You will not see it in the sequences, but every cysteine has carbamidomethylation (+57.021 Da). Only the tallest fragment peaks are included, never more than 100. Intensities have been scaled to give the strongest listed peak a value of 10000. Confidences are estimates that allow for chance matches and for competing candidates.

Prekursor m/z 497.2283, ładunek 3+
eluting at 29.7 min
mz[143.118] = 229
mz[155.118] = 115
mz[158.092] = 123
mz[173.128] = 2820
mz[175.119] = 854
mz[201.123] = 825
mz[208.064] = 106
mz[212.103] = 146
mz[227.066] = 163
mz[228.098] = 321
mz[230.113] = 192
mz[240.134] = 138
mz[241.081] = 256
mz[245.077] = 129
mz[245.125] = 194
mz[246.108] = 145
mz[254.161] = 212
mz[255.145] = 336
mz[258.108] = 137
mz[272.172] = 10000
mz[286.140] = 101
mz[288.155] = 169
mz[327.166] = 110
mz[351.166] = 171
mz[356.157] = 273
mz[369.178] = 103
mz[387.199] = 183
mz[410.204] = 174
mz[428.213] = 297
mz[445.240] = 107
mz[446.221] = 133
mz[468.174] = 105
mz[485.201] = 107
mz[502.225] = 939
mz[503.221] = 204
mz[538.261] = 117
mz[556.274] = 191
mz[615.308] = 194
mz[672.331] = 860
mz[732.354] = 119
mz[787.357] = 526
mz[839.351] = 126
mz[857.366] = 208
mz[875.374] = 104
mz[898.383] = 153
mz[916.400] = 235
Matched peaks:
158.09,y1-NH3
173.13,a2
175.12,y1
201.12,b2
212.10,int TQ-H2O
227.07,int ED-H2O
228.10,int SGT-H2O
230.11,int TQ
245.08,int ED
246.11,int SGT
254.16,y2-H2O
255.15,y2-NH3
258.11,int QE
272.17,y2
286.14,int DGL
288.16,b3
327.17,b4-H2O
387.20,y3
428.21,b5-H2O
446.22,b5
485.20,y4-NH3
502.23,y4
556.27,b6-H2O
615.31,y5
672.33,y6
787.36,y7
857.37,b9-H2O
875.37,b9
898.38,y8-H2O
916.40,y8
Peptide call: SLSGTQEDGLDDPR
Est. probability: 0.99
Mods: none
Calculated monoisotopic mass: 1488.6692 Da
Precursor mass error: -4.1 ppm
Matched intensity: 89%
Protein: Alpha-2-macroglobulin receptor-associated protein (LRPAP1, P30533)
Position in protein: 137-150
Taxon: Homo sapiens
Measured neutral mass: 1488.663 Da
Stretches of unproven order: S1-L2, G4-T5

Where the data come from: The biological source of the sample is Homo sapiens. Fragment ions were generated by HCD.